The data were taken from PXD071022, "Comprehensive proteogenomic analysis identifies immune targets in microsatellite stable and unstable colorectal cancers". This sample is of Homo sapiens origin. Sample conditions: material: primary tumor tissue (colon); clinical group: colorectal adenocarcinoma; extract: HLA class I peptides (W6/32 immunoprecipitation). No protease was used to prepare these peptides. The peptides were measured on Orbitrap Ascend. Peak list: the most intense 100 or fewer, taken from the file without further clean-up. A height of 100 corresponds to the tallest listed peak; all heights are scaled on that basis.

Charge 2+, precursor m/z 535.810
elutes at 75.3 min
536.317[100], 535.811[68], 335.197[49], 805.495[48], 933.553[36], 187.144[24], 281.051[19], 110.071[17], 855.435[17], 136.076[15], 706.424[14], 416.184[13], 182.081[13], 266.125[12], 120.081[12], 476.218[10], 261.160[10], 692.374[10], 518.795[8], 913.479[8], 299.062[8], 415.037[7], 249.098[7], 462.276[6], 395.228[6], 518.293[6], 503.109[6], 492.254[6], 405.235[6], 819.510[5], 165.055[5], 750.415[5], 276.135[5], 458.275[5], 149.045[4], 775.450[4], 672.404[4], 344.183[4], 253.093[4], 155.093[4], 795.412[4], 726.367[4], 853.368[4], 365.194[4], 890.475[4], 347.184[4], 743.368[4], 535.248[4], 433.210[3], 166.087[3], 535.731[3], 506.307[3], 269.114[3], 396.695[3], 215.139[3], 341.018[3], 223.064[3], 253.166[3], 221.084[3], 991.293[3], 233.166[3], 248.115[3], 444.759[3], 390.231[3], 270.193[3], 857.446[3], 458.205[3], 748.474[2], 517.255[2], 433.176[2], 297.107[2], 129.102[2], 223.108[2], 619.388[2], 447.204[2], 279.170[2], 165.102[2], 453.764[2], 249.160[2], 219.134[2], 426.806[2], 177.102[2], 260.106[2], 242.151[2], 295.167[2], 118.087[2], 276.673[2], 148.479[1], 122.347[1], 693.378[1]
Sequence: HQVSLLARF - firm, 99%
Mods: none | Elemental formula: C49H79N15O12 | Theoretical neutral mass: 1069.6033 Da | Explained intensity: 33% | Backbone bonds with an ion: 6 of 8 | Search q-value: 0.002 | Taxon: Homo sapiens | Observed mass: 1069.605 Da | Residues whose order the peaks leave open: L6-R8
Marked peaks: {"110.07": "H immonium", "120.08": "F immonium", "166.09": "y1", "248.12": "b2-H2O", "249.10": "b2-NH3", "266.13": "b2", "347.18": "b3-H2O", "365.19": "b3", "444.76": "b8-NH3 2+", "458.28": "y8-H2O 2+", "506.31": "y4", "535.81": "precursor 2+", "619.39": "y5", "706.42": "y6", "805.50": "y7", "933.55": "y8"}
Likely also present: SAYARLIDY, 2+, precursor 536.28. Ions: y1 182.08, y2 297.11, y6 750.42, b7 775.45, b8 890.48, y7 913.48